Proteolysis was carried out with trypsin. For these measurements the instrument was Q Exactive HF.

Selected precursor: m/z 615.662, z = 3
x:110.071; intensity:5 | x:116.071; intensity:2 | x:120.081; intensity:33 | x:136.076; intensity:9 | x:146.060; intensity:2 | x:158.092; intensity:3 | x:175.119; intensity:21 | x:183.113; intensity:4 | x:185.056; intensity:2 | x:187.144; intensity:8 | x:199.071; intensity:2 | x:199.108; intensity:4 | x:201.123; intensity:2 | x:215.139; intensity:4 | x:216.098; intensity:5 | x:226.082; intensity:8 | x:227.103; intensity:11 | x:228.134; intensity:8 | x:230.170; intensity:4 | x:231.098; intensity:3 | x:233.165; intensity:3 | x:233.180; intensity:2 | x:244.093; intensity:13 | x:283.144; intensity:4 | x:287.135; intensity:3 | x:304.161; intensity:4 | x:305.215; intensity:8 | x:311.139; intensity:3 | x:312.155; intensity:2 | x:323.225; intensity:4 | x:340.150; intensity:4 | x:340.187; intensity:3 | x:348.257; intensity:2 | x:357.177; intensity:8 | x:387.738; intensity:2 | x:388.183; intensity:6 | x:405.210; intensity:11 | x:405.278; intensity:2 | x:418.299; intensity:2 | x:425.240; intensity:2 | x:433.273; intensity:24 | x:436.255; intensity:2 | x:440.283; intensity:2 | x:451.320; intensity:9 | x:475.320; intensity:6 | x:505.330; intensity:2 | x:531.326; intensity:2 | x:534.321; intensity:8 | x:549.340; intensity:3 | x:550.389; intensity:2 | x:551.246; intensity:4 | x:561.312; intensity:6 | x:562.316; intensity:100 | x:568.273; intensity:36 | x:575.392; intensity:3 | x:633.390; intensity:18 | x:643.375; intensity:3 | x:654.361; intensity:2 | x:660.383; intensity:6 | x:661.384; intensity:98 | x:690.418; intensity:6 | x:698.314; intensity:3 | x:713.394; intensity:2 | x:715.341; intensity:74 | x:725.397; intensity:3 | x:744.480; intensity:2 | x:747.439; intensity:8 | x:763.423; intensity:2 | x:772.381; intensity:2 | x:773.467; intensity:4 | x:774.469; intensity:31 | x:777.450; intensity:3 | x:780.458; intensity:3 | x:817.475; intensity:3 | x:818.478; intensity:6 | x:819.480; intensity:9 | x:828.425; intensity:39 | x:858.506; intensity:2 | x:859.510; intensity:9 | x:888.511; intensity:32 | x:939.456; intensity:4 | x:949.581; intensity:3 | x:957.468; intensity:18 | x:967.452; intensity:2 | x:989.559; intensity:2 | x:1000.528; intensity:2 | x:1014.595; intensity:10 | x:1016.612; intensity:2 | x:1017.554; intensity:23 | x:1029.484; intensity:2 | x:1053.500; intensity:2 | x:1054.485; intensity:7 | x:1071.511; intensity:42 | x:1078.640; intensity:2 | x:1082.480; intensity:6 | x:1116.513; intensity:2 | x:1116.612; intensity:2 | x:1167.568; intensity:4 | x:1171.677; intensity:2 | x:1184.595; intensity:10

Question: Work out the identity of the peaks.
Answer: 120.08 = immonium F | 136.08 = immonium Y | 158.09 = y1-NH3 | 175.12 = y1 | 216.10 = internal-NE-CO | 226.08 = internal-NE-H2O | 228.13 = internal-IN | 231.10 = internal-TE | 244.09 = internal-NE | 283.14 = internal-FY-CO | 287.14 = y2-NH3 | 304.16 = y2 | 305.22 = intact tag | 311.14 = internal-FY | 357.18 = internal-INE | 388.18 = y3-NH3 | 405.21 = y3 | 405.28 = a1 | 433.27 = b1 | 534.32 = a2 | 551.25 = y4-NH3 | 562.32 = b2 | 568.27 = y4 | 633.39 = a3 | 643.38 = b3-H2O | 661.38 = b3 | 698.31 = y5-NH3 | 715.34 = y5 | 774.47 = b4 | 828.43 = y6 | 888.51 = b5 | 939.46 = y7-H2O | 957.47 = y7 | 989.56 = a6 | 1000.53 = b6-NH3 | 1017.55 = b6 | 1053.50 = y8-H2O | 1054.49 = y8-NH3 | 1071.51 = y8 | 1167.57 = y9-NH3 | 1184.60 = y9

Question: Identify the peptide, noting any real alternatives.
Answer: (tmtpro)-QEVINELFYTER, probability 0.99